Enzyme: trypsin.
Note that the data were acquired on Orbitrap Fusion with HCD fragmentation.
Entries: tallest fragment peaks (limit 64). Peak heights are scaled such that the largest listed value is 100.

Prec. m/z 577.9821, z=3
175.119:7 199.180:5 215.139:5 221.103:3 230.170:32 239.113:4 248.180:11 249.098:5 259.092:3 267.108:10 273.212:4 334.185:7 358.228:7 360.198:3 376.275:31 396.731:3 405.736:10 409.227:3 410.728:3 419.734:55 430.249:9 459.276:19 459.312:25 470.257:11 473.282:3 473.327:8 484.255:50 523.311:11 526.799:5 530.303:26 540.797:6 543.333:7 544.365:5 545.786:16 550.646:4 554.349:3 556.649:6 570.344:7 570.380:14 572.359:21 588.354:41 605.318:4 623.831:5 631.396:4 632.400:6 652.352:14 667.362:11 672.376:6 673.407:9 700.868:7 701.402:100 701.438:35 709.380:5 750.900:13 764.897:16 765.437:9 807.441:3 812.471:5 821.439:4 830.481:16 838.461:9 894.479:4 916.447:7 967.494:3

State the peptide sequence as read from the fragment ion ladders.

The 3+ precursor at m/z 577.9821 corresponds to a neutral mass of 1730.924 Da.

The y ions, taken from the C-terminus, build up from water plus a proton (19.018):
y1 376.275: +357.257 = K(+229.16)
y2 523.311: +147.036 = M(+15.99)
y3 652.352: +129.041 = E
y4 765.437: +113.085 = L/I
y5 894.479: +129.042 = E
MH+ minus the last y ion: 837.45 = an unread stretch

Reading the b ions from the N-terminus, with a proton (1.007) as the start:
b1 358.228: +357.221 = Q with the terminal +229.16
b2 459.276: +101.048 = T
b3 572.359: +113.083 = L/I
b4 701.402: +129.043 = E
b5 838.461: +137.059 = H
b6 967.494: +129.033 = E

Sequence matched: [TMT6plex]-QTIEHEIEM[Oxidation]K[TMT6plex] (theoretical mass 1730.928 Da). Telling L from I takes more than these masses.

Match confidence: 99%
Fragment annotation: {"215.139": "internal TI", "230.170": "tag ion", "239.113": "internal EH-CO", "249.098": "internal EH-H2O", "267.108": "internal EH", "358.228": "b1", "376.275": "y1", "410.728": "b5-H2O++", "419.734": "b5++", "459.276": "b2", "459.312": "y2-CH4SO", "484.255": "b6++", "523.311": "y2", "540.797": "b7++", "544.365": "a3", "554.349": "b3-H2O", "556.649": "p-CH4SO+++", "572.359": "b3", "588.354": "y3-CH4SO", "605.318": "b8++", "652.352": "y3", "673.407": "a4", "701.402": "b4", "701.438": "y4-CH4SO", "765.437": "y4", "821.439": "b5-NH3", "830.481": "y5-CH4SO", "838.461": "b5", "894.479": "y5", "967.494": "b6"}